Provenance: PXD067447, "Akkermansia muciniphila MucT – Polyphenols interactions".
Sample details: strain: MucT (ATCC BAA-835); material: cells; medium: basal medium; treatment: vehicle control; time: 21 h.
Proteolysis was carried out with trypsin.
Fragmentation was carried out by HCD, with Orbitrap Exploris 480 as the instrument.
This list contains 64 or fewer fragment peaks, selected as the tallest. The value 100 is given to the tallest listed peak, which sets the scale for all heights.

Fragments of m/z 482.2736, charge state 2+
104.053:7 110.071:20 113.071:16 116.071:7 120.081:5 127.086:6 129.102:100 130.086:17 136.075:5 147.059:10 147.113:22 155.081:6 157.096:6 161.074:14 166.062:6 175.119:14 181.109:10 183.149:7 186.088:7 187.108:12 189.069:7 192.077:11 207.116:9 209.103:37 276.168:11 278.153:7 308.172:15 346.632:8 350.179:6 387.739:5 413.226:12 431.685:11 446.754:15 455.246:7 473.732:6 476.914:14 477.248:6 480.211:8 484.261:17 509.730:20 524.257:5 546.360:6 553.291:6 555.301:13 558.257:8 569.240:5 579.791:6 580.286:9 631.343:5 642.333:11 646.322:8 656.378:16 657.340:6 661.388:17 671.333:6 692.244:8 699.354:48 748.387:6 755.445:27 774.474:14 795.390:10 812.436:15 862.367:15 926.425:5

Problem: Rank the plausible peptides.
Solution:
#1 AHVFSFKK (99%)

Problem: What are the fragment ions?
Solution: 110.071 Imm-H, 120.081 Imm-F, 129.102 y1-H2O, 130.086 y1-NH3, 147.113 y1, 181.109 a2, 209.103 b2, 308.172 b3, 446.754 y7^2+, 524.257 b5-H2O, 656.378 y5, 671.333 b6-H2O, 755.445 y6

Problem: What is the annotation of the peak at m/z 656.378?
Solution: m/z 656.378 is assigned as y5, that is, the last 5 residues (FSFKK), charge 1+.